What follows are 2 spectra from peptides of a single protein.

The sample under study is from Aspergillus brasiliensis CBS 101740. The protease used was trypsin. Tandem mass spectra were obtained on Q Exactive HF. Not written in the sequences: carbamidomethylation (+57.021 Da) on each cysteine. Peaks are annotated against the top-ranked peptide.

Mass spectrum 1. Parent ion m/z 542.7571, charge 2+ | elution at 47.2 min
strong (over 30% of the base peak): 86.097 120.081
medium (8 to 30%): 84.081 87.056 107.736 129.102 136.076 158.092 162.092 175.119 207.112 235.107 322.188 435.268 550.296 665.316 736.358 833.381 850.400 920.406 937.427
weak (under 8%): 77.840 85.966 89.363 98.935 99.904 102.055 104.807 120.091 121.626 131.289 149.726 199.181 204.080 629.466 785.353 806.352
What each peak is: 175.119 is y1, 322.188 is y2, 435.268 is y3, 550.296 is y4, 665.316 is y5, 736.358 is y6, 850.400 is y7, 937.427 is y8, 235.107 is b2, 158.092 is y1-NH3, 833.381 is y7-NH3, 920.406 is y8-NH3, 207.112 is a2, 86.097 is imm L/I, 87.056 is imm N, 120.081 is imm F
Likeliest peptide: FSNADDIFR
Confidence: confident
Lower-ranked matches: -

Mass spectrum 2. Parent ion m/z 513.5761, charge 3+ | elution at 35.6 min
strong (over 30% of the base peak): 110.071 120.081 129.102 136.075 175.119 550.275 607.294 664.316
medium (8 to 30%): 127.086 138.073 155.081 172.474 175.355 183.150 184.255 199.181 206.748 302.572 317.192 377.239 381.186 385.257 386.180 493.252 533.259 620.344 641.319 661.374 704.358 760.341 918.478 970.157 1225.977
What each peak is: 175.119 is y1, 493.252 is y5, 550.275 is y6, 607.294 is y7, 664.316 is y8, 381.186 is y9 2+, 386.180 is b3, 533.259 is b4, 760.341 is b7-H2O, 127.086 is GP-CO internal, 155.081 is GP internal, 110.071 is imm H, 120.081 is imm F
Likeliest peptide: TFHFSTGPGGGGGGFR
Confidence: confident
Lower-ranked matches: -

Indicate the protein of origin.
J domain-containing protein (ASPBRDRAFT_33243, A0A1L9UAE6).

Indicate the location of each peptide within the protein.
TFHFSTGPGGGGGGFR (118-133), FSNADDIFR (134-142).

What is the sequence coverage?
7% (25 of 377 residues).